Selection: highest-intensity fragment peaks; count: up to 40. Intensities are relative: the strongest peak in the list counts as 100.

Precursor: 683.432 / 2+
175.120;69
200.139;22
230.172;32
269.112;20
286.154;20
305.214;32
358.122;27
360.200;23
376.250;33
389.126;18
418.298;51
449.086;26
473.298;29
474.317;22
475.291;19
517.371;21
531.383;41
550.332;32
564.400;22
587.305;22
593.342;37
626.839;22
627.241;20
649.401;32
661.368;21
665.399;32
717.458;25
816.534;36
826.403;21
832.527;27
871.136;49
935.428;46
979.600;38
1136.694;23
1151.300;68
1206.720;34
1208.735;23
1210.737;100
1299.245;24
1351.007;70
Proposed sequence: (tmtpro)-LLWVYVIR, firm, 99%
Formula: C62[13C]7H109N13[15N]2O13
Theoretical neutral mass: 1364.8505 Da
Matched intensity: 28%
Bond coverage: 6 of 7
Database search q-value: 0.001
Protein: Protein furry homolog-like (FRYL, O94915)
Location: 362-369
Protein's organism: Homo sapiens
Stretches of unproven order: V6-I7
Identified fragments:
y1	175.120
intact tag	305.214
b1	418.298
int(VYVI)	475.291
b2	531.383
y4	550.332
y5	649.401
b3	717.458
b4	816.534
b5	979.600

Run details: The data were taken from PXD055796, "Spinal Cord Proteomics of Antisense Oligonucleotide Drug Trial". The sample was sourced from Homo sapiens. The proteins had been digested by trypsin. Spectra from Orbitrap Astral, fragmentation method HCD.